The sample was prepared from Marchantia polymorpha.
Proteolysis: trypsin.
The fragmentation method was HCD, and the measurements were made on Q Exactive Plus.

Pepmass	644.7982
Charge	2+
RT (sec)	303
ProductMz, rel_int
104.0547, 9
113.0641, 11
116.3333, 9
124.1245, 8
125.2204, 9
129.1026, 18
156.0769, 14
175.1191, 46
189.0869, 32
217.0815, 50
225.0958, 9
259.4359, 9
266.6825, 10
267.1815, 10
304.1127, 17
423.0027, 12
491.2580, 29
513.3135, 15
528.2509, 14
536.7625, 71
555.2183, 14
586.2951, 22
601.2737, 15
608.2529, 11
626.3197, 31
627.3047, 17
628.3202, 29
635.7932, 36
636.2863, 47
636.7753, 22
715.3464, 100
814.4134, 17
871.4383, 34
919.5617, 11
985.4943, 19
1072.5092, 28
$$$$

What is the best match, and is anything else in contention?
#1 SESNGVSHSTQR: 99%

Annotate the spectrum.
175.1191 y1, 189.0869 a2, 217.0815 b2, 225.0958 internal SH, 304.1127 b3, 491.2580 y4, 528.2509 y10-17(2+), 536.7625 y10(2+), 601.2737 y11(2+), 628.3202 y5, 635.7932 precursor-18(2+), 636.2863 precursor-17(2+), 715.3464 y6, 814.4134 y7, 871.4383 y8, 985.4943 y9, 1072.5092 y10

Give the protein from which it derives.
Uncharacterized protein (AXG93_2912s1590, A0A176WGG4), residues 326 to 337; number of other genes with the same peptide: 1.

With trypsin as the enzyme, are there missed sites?
Zero.

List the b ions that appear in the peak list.
b2 and b3.